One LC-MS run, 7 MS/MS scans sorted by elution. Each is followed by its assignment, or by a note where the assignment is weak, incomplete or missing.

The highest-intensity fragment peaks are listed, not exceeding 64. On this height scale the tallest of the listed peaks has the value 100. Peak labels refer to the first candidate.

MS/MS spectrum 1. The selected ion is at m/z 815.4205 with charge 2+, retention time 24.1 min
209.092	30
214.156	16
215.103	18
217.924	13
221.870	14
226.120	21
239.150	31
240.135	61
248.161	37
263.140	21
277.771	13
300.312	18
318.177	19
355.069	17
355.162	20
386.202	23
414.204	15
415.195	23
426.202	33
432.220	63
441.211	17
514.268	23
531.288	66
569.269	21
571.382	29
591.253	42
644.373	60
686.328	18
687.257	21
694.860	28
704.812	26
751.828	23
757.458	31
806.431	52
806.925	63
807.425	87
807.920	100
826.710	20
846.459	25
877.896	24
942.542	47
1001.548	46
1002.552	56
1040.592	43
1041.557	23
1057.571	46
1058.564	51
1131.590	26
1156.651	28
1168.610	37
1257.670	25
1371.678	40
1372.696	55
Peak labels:
318.177 y3 +GNK
432.220 y4 +N
531.288 y5 +V
644.373 y6 +I
757.458 y7 +L
942.542 y9 +GQ
1057.571 y10 +D
1371.678 y13 +DAQ
415.195 y4-NH3
240.135 b3-H2O
355.162 b4-H2O
426.202 b5-H2O
ID: GTVDAQDGQLIVNGNK selected as M+1 [0.99]
Theoretical neutral mass: 1627.8166 Da; Protein match: Glyceraldehyde-3-phosphate dehydrogenase (LOC113516031, A0A6J1WMI2); Species: Galleria mellonella

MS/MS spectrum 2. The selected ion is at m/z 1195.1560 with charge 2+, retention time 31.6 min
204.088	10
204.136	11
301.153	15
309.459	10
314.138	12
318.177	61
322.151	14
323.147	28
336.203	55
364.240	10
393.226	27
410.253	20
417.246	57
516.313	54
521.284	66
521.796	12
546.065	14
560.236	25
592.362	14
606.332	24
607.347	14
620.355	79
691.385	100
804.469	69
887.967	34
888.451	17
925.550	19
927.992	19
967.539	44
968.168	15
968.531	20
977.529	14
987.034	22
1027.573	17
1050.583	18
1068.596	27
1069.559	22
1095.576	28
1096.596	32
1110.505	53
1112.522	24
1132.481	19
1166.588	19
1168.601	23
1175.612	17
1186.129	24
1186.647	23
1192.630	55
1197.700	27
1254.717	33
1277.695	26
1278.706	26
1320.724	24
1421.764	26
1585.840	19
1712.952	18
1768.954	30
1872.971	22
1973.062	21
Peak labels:
204.136 y2 +GK
318.177 y3 +N
417.246 y4 +V
516.313 y5 +V
1095.576 y10
1192.630 y11 +P
1320.724 y12 +K
1421.764 y13 +T
1768.954 y16 +ALY
336.203 b3 +VVH
393.226 b4 +G
521.284 b5 +Q
620.355 b6 +V
691.385 b7 +A
804.469 b8 +L
967.539 b9 +Y
1068.596 b10 +T
1872.971 b17
301.153 y3-NH3
1175.612 y11-NH3
1050.583 b10-H2O
927.992 b17-H2O²⁺
977.529 b18-H2O²⁺
592.362 a6
1186.129 prec-NH3²⁺
314.138 internal PSE
323.147 internal HGQ
ID: VVHGQVALYTKPSEYTVVVNGK selected as M+1 [0.99]
Theoretical neutral mass: 2387.2849 Da; Protein match: Apolipophorin isoform X1 (LOC113521068, A0A6J1X726); Species: Galleria mellonella

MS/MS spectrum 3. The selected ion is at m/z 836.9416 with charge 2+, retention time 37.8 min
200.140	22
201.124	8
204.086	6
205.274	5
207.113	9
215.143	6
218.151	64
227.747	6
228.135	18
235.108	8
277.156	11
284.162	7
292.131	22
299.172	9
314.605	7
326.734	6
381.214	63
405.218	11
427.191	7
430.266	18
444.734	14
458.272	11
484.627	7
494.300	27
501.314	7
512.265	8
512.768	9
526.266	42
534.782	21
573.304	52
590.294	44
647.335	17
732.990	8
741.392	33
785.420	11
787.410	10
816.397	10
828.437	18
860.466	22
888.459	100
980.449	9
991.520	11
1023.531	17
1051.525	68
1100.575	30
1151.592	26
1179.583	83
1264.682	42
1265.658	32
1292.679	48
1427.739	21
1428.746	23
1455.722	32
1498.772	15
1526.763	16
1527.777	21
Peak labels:
218.151 y2 +AK
381.214 y3 +Y
494.300 y4 +L
785.420 y6 +YQ
1100.575 y9 +PAF
458.272 b4
573.304 b5 +D
741.392 b7 +PA
888.459 b8 +F
444.734 b8²⁺
1051.525 b9 +Y
526.266 b9²⁺
1179.583 b10 +Q
590.294 b10²⁺
1292.679 b11 +L
1455.722 b12 +Y
1526.763 b13 +A
200.140 y2-H2O
201.124 y2-NH3
284.162 b3-H2O
860.466 a8
1023.531 a9
1151.592 a10
1427.739 a12
1498.772 a13
828.437 prec-NH3²⁺
207.113 internal YA-CO
235.108 internal YA
277.156 internal LY
292.131 internal YQ
1428.746 a12+i
1527.777 b13+i
ID: TSLRDPAFYQLYAK [0.99]
Theoretical neutral mass: 1671.8621 Da

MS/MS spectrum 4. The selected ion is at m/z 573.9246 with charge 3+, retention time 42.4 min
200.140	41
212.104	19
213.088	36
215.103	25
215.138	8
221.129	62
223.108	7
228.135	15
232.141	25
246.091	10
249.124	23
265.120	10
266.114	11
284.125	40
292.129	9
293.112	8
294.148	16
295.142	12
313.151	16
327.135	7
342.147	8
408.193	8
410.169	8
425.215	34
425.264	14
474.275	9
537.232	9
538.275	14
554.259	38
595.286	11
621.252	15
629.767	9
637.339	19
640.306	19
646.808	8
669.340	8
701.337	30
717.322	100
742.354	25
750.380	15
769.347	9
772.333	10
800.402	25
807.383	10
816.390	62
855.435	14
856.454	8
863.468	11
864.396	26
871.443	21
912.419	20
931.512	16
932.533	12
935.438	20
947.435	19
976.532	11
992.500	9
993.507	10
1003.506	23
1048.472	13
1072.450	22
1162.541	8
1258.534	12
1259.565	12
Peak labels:
425.215 y3 +SYR
554.259 y4 +E
717.322 y5 +Y
816.390 y6 +V
947.435 y7 +M
1048.472 y8 +T
1259.565 y10 +PN
215.103 b2 +DV
772.333 b7
408.193 y3-NH3
537.232 y4-NH3
295.142 internal PNT-H2O
313.151 internal PNT
ID: DVMNPNTMVYESYR selected as M+1 [0.99]
Theoretical neutral mass: 1717.7440 Da; Protein match: Basic juvenile hormone-suppressible protein 2-like (LOC113516016, A0A6J1WMG8); Species: Galleria mellonella

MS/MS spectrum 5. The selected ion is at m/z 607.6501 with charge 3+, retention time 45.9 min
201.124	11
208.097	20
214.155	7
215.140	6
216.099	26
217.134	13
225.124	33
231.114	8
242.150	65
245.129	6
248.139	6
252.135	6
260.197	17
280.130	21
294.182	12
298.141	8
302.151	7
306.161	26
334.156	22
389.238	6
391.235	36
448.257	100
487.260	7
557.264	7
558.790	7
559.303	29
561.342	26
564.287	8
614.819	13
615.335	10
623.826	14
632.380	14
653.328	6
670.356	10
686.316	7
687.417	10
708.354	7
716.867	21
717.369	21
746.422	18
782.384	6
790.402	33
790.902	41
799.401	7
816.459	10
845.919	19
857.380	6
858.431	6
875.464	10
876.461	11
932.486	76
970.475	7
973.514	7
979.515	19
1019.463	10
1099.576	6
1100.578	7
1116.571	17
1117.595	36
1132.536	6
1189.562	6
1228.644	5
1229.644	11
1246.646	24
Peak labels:
294.182 y2 +FK
391.235 y3 +P
448.257 y4 +G
561.342 y5 +I
632.380 y6 +A
746.422 y7 +N
875.464 y8 +E
932.486 y9 +G
1117.595 y10 +K[Carbamidomethyl]
559.303 y10²⁺
1246.646 y11 +E
623.826 y11²⁺
716.867 y12²⁺ +W
790.402 y13²⁺ +F
242.150 b2 +LQ
1189.562 b9
858.431 y8-NH3
1100.578 y10-NH3
1228.644 y11-H2O
614.819 y11-H2O²⁺
708.354 y12-NH3²⁺
845.919 y14-NH3²⁺
225.124 b2-NH3
214.155 a2
217.134 internal PF-CO
245.129 internal PF
302.151 internal GPF
306.161 internal FW-CO
334.156 internal FW
717.369 y12²⁺+i
790.902 y13²⁺+i
876.461 y8+i
ID: LQFWEK[Carbamidomethyl]GENAIGPFK [0.75]

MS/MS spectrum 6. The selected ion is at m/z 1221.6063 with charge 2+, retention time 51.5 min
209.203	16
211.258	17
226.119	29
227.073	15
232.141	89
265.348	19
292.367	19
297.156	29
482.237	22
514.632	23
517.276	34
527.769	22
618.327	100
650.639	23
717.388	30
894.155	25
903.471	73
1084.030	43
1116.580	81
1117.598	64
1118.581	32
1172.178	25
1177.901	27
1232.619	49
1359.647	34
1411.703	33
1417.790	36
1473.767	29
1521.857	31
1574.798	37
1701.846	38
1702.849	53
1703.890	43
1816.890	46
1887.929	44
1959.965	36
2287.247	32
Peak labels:
232.141 y2 +GR
517.276 y5 +GLD
618.327 y6 +T
717.388 y7 +V
903.471 y8 +W
1116.580 y11 +GGV
1701.846 y17
1816.890 y18 +N[Deamidated]
1887.929 y19 +A
482.237 b6
1084.030 y22-NH3²⁺
226.119 internal PQ
297.156 internal PQA
1702.849 y17+i
ID: AGAGPQAAN[Deamidated]GATLQDGGVWVTGLDGR selected as M+2 [0.85]; AGAGPQAANGATLQ[Deamidated]DGGVWVTGLDGR selected as M+2 [0.05]
Theoretical neutral mass: 2439.1779 Da; Protein match: Uncharacterized protein LOC116413722 (LOC116413722, A0ABM3MYQ1); Species: Galleria mellonella

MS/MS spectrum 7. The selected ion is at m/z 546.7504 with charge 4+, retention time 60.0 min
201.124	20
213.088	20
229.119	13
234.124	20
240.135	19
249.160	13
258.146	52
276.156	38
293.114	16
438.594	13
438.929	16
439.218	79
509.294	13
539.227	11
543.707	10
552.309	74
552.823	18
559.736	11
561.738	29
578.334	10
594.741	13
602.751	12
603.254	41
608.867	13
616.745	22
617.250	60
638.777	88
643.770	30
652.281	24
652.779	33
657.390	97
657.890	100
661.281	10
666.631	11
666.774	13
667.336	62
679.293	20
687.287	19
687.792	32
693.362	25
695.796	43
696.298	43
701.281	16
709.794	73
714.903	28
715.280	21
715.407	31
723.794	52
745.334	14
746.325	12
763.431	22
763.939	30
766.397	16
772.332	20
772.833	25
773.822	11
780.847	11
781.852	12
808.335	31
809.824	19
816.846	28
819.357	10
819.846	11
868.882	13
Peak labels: none
ID: none found

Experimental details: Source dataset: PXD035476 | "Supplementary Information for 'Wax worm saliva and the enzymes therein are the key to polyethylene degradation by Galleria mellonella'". Source organism: Galleria mellonella. Saliva diluted in Tris-Cl/NaCl/DTT/glycerol buffer; tryptic peptides separated on Easy-nLC 1000 with PepMap C18 (15 cm), 60 min gradient; Q Exactive HF, data-dependent top-15 HCD, positive mode; Sequest/Proteome Discoverer search. Recorded for this sample: material: saliva; time: larva; medium: beeswax. Enzyme: trypsin. Analysis was carried out on Q Exactive HF.